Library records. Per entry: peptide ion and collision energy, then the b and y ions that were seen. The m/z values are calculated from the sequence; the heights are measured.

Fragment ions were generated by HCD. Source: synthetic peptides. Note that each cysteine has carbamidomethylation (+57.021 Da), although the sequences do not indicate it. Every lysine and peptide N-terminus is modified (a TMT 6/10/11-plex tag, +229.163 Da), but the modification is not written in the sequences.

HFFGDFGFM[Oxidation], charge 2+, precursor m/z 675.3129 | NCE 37
166.053:100.0 = y1
313.122:29.0 = y2
359.697:6.0 = b4^2
367.229:53.0 = b1
370.143:4.0 = y3
417.211:43.0 = b5^2
490.745:2.0 = b6^2
514.298:46.0 = b2
517.212:2.0 = y4
519.256:12.0 = b7^2
661.366:19.0 = b3
718.387:10.0 = b4
833.414:92.0 = b5
980.483:14.0 = b6
1037.504:34.0 = b7
1184.573:2.0 = b8

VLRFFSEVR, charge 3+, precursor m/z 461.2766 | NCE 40
175.119:83.0 = y1
274.187:100.0 = y2
299.716:24.0 = b3^2
329.239:53.0 = b1
373.250:5.0 = b4^2
403.230:7.0 = y3
442.323:29.0 = b2
446.784:8.0 = b5^2
470.754:1.0 = y7^2
490.262:34.0 = y4
527.296:5.0 = y8^2
554.821:24.0 = b7^2
637.330:30.0 = y5
784.399:27.0 = y6
979.593:2.0 = b6
1108.635:2.0 = b7

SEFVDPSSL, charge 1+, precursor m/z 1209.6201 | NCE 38
219.134:2.0 = y2
306.166:2.0 = y3
317.202:25.0 = b1
403.219:5.0 = y4
446.245:92.0 = b2
593.313:77.0 = b3
692.382:25.0 = b4
807.409:100.0 = b5
991.493:2.0 = b7

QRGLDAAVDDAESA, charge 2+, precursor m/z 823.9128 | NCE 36
358.229:3.0 = b1
471.272:34.0 = b7^2
514.330:3.0 = b2
520.806:18.0 = b8^2
578.320:58.0 = b9^2
635.833:100.0 = b10^2
684.435:2.0 = b4
735.873:11.0 = b12^2
779.389:4.0 = b13^2
799.462:27.0 = b5
870.500:6.0 = b6
941.537:13.0 = b7
1040.605:5.0 = b8
1155.632:5.0 = b9
1270.659:8.0 = b10

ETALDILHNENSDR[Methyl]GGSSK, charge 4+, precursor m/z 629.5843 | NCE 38
359.213:6.0 = b1
376.276:4.0 = y1
417.753:18.0 = y6^2
460.260:6.0 = b2
463.308:4.0 = y2
475.267:2.0 = y7^2
510.920:44.0 = y12^3
518.783:4.0 = y8^2
531.298:19.0 = b3
548.615:6.0 = y13^3
550.340:3.0 = y3
561.821:5.0 = b8^2
575.804:14.0 = y9^2
586.310:5.0 = y14^3
607.361:3.0 = y4
618.843:5.0 = b9^2
624.652:2.0 = y15^3
640.326:26.0 = y10^2
644.382:11.0 = b4
664.383:11.0 = y5
683.364:2.0 = b10^2
697.347:92.0 = y11^2
740.386:1.0 = b11^2
759.409:100.0 = b5
765.877:57.0 = y12^2
822.419:12.0 = y13^2
834.500:1.0 = y6
841.415:2.0 = b13^2
872.493:31.0 = b6
878.961:2.0 = y14^2
936.474:2.0 = y15^2
985.577:18.0 = b7